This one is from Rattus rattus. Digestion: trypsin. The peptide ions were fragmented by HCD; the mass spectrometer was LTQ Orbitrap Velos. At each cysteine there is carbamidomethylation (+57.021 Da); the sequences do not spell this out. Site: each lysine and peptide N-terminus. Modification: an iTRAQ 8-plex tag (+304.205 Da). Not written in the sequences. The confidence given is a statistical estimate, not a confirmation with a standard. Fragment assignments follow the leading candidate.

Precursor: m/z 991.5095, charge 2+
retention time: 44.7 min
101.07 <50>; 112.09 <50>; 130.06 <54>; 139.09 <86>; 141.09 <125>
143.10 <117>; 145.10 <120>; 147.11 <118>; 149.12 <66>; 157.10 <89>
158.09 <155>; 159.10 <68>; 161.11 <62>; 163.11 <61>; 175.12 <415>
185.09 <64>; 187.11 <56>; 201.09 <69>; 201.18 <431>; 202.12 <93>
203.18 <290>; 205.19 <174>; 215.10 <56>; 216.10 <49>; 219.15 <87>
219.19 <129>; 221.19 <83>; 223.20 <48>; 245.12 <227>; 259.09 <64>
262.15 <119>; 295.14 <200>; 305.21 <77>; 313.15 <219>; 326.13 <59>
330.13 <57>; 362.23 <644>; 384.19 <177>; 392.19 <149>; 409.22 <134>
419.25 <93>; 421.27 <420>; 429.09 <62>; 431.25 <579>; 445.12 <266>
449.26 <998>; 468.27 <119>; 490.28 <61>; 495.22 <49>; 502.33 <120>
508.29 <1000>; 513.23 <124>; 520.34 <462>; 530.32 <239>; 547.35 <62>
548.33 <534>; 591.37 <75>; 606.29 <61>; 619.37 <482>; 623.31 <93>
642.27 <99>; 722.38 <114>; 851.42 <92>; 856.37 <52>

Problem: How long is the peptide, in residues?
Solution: Length: 16 residues.

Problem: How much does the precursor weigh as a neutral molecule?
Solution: 1981.004 Da; that is (m/z − 1.00728) times 2.

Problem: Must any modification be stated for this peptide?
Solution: No, none.

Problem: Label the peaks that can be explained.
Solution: y1 175.12, y2 262.15, y3 409.22, y4 508.29, y5 623.31, y6 722.38, y7 851.42, b1 362.23, b2 449.26, b3 548.33, b4 619.37, y1-NH3 158.09, y2-NH3 245.12, y3-NH3 392.19, y4-H2O 490.28, y5-NH3 606.29, b2-H2O 431.25, b3-H2O 530.32, a2 421.27, a3 520.34, a4 591.37, internal PS-CO 157.10, internal PS 185.09, internal SV 187.11, internal AE 201.09, internal VD 215.10, internal SQ 216.10, internal EE 259.09, internal PSQ-H2O 295.14, internal PSQ 313.15, internal AEE 330.13, internal APSQ 384.19, internal PSQAE 513.23, internal PSQAEE 642.27, imm. Q 101.07, imm. R-NH3 112.09, cleaved tag 305.21

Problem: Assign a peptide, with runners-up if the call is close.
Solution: GSVAPSQAEEVDVFSR, probability 99%